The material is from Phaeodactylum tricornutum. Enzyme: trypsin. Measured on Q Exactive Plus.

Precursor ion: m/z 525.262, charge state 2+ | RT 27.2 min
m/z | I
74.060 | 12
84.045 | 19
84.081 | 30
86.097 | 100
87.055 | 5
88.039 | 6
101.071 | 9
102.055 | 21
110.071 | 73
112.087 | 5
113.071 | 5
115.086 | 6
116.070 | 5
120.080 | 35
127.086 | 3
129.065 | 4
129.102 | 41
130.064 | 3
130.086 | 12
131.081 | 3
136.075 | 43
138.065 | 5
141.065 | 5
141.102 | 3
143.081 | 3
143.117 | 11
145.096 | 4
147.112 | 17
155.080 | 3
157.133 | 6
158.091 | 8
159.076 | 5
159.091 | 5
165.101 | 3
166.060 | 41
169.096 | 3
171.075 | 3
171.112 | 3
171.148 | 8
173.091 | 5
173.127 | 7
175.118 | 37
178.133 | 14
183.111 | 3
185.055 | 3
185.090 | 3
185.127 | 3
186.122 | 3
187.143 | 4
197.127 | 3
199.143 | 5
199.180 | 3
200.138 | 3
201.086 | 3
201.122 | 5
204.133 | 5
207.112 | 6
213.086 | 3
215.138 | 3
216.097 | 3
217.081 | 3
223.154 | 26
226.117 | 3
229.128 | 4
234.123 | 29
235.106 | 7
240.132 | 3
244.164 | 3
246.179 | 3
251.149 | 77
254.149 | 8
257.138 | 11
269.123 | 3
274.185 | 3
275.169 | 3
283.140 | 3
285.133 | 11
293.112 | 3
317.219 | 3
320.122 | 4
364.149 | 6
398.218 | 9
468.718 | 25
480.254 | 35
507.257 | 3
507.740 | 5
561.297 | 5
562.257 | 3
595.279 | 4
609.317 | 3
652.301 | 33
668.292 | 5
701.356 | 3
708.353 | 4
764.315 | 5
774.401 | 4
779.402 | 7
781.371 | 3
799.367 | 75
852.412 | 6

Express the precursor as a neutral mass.
A neutral mass of 1048.509 Da follows from (m/z − 1.00728) × 2.

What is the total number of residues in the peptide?
The peptide has 9 residues.

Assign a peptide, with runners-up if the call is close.
1. LHFGDYAAR (prob. 99%)

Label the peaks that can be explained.
mz,ion
86.097,L/I immonium
251.149,b2
799.367,y7
110.071,H immonium
136.075,Y immonium
175.118,y1
480.254,y4
120.080,F immonium
652.301,y6
223.154,a2
468.718,y8^2
257.138,HF-CO internal
285.133,HF internal
398.218,b3
158.091,y1-NH3
235.106,YA internal
88.039,D immonium
207.112,YA-CO internal
115.086,AA-CO internal
112.087,R-NH3 immonium
320.122,FGD internal
595.279,y5
229.128,y2-NH3
143.081,AA internal

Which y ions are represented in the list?
y1, y4, y5, y6, y7 and y8.

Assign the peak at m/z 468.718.
The m/z 468.718 peak is y8^2, meaning the last 8 residues (HFGDYAAR), charge 2+.